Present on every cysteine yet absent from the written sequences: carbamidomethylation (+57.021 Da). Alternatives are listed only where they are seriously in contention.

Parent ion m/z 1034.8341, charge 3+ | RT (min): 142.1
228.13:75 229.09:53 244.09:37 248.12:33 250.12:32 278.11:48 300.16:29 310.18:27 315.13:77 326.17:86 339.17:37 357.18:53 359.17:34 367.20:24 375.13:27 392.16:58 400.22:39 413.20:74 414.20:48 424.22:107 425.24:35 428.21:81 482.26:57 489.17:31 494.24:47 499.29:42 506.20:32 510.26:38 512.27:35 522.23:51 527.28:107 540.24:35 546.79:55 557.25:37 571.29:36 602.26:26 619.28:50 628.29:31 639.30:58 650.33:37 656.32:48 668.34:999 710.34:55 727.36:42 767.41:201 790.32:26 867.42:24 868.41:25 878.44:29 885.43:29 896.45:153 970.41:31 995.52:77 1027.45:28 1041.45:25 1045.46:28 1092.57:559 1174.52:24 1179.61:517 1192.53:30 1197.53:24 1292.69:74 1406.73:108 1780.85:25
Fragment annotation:
- 310.18: y2 +YK
- 367.20: y3 +G
- 424.22: y4 +G
- 571.29: y5 +F
- 668.34: y6 +P
- 767.41: y7 +V
- 896.45: y8 +E
- 995.52: y9 +V
- 1092.57: y10 +P
- 546.79: y10 2+
- 1179.61: y11 +S
- 1292.69: y12 +I
- 1406.73: y13 +N
- 300.16: b3 +VAE
- 414.20: b4 +N
- 527.28: b5 +L
- 656.32: b6 +E
- 727.36: b7 +A
- 885.43: b9 +GT
- 1045.46: b10 +C
- 1192.53: b11 +F
- 878.44: y8-H2O
- 1780.85: y16-NH3
- 510.26: b5-NH3
- 639.30: b6-NH3
- 710.34: b7-NH3
- 867.42: b9-H2O
- 868.41: b9-NH3
- 1027.45: b10-H2O
- 1174.52: b11-H2O
- 499.29: a5
- 228.13: int. NL
- 229.09: int. NN
- 244.09: int. EN
- 250.12: int. NY-CO
- 278.11: int. NY
- 315.13: int. AEN
- 326.17: int. PVE
- 339.17: int. ENL-H2O
- 357.18: int. ENL
- 359.17: int. PFGG
- 392.16: int. NNY
- 413.20: int. SPVE
- 425.24: int. PVEV
- 428.21: int. AENL
- 506.20: int. NNYN
- 522.23: int. TCFI
Assignment: VAENLEAGTCFINNYNISPVEVPFGGYK [very strong, 99%]
Calculated monoisotopic mass: 3101.4804 Da
Error: +0.0 ppm
Share of listed intensity explained: 88%
Protein match: Aldehyde dehydrogenase 9 family, member A1a, tandem duplicate 1 (ALDH9A1, A0A671UY79)
Residues: 568-595
Species: Sparus aurata

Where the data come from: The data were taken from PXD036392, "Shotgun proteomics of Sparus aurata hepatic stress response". The sample material stems from Sparus aurata. Conditions of this sample: material: liver; trial: hypoxia; time: 48 h. The proteins had been digested by trypsin. Which instrument? Q Exactive.